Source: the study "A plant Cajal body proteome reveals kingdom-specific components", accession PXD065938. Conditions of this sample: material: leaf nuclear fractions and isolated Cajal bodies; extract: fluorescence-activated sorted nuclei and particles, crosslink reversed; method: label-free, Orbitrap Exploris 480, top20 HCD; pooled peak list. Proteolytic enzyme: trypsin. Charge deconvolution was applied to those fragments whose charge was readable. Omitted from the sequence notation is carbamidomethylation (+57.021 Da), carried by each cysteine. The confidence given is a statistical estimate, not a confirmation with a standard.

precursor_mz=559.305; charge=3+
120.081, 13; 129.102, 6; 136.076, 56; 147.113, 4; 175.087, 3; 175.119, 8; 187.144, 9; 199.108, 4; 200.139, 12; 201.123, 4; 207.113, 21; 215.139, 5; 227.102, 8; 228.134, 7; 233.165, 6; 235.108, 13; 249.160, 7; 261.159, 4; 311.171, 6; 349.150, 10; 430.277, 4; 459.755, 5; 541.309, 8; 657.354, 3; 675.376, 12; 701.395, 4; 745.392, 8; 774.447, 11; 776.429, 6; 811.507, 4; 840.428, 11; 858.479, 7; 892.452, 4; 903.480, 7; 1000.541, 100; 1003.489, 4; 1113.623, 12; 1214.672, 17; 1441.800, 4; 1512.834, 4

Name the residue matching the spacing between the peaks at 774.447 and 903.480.
It works out to 129.033, which fits glutamate (E) (residue mass 129.043).

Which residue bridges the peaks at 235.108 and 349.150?
That is a gap of 114.042, so it matches asparagine (N) (residue mass 114.043).

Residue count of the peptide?
It has 15 residues.

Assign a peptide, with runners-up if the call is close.
  YANITLPEVDGSLRK [99%]

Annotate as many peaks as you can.
| m/z | ion |
|---|---|
| 147.113 | y1 |
| 675.376 | y6 |
| 774.447 | y7 |
| 903.480 | y8 |
| 1000.541 | y9 |
| 1113.623 | y10 |
| 1214.672 | y11 |
| 1441.800 | y13 |
| 1512.834 | y14 |
| 235.108 | b2 |
| 349.150 | b3 |
| 129.102 | y1-H2O |
| 200.139 | y3-NH3++ |
| 207.113 | a2 |
| 187.144 | internal IT-CO |
| 199.108 | internal PE-CO |
| 201.123 | internal SL |
| 215.139 | internal IT |
| 227.102 | internal PE |
| 228.134 | internal NI |
| 136.076 | imm. Y |

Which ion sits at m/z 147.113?
The identity of the m/z 147.113 peak is y1: the last residue (K), charge 1+.

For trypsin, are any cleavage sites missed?
1 in total, after R14.

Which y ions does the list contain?
y1, y6, y7, y8, y9, y10, y11, y13 and y14.